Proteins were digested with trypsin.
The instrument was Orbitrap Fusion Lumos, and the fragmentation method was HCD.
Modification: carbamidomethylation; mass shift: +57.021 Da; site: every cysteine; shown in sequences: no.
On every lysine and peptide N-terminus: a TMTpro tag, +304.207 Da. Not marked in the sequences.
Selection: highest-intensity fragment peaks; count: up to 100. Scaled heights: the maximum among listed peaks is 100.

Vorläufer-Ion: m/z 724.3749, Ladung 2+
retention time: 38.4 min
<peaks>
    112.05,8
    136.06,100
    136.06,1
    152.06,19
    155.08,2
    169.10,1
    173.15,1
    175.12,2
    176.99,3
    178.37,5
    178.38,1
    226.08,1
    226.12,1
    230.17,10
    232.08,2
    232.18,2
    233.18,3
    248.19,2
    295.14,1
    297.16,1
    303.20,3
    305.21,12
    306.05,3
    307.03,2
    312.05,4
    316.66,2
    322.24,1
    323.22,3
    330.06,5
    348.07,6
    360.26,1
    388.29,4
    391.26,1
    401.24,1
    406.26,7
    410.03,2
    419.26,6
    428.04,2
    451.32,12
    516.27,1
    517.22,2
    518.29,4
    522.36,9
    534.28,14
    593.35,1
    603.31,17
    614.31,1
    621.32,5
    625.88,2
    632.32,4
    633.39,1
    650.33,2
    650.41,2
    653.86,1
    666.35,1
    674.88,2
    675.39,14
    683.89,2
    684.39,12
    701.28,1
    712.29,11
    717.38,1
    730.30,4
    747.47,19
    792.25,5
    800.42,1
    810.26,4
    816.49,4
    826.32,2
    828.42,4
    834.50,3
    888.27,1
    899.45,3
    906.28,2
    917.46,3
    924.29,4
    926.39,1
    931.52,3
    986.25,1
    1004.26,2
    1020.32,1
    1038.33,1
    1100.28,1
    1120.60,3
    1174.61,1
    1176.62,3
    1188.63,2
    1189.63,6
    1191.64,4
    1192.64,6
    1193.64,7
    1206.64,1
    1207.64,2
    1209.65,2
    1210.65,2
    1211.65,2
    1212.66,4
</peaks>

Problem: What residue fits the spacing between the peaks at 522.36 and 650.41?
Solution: Observed difference: 128.05. Matching residue: glutamine (Q). Residue mass: 128.06.

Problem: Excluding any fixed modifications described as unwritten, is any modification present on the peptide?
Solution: Modified: yes (phosphorylation on S3).

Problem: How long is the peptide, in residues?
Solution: A total of 7 residues.

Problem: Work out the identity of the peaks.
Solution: int PQA = 297.16, tag ion = 305.21, a1 = 391.26, b1 = 419.26, y1 = 451.32, b2-H2O = 516.27, y2 = 522.36, b2 = 534.28, b3-H3PO4 = 603.31, y3-NH3 = 633.39, y3 = 650.41, prec-H3PO4²⁺ = 675.39, b3 = 701.28, y4 = 747.47, y5-H3PO4 = 816.49, b5-H3PO4 = 828.42, b6-H3PO4 = 899.45, b5 = 926.39, y6-H3PO4 = 931.52

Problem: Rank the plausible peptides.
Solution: NDS[Phospho]PQAK
Estimated confidence: 99%

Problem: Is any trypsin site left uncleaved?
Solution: Zero missed sites.